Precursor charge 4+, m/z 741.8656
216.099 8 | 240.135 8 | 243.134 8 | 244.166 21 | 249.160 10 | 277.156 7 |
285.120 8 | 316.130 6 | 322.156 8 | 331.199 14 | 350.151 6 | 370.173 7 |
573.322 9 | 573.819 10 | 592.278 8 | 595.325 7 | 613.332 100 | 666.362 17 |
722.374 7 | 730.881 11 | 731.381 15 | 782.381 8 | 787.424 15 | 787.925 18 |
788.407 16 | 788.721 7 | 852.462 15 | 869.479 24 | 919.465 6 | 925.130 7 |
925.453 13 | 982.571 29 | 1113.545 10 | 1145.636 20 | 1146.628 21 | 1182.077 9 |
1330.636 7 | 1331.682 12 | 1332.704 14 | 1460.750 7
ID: SSQSIVHTN[Deamidated]GN[Deamidated]TYLEWYLQKPGQSPK
Confidence: probable
Modifications: deamidation on N9 and deamidation on N11
Chemical formula: C132H198N34O44
Precursor mass error: +1.1 ppm
Explained intensity: 78%
Bond coverage: 11 of 25
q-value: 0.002
Neutral mass: 2963.433 Da
Labelled peaks: internal SQ (216.10), internal LE (243.13), y2 (244.17), internal YL-CO (249.16), internal YL (277.16), b3-H2O (285.12), internal EW (316.13), internal WY-CO (322.16), y3 (331.20), internal WY (350.15), internal PGQS (370.17), y10++ (573.32), y10++ 13C (573.82), internal YLEW (592.28), y6-H2O (595.33), y6 (613.33), y11++ (666.36), y12-NH3++ (722.37), y12++ (730.88), y12++ 13C (731.38), y13++ (787.42), y13++ 13C (787.93), y8-NH3 (852.46), y8 (869.48), y9 (982.57), y19++ (1113.55), y10 (1145.64), y20++ (1182.08), y12 (1460.75)

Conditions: Peptides were generated by digestion with trypsin. MS instrument: Q Exactive HF | fragmentation: HCD.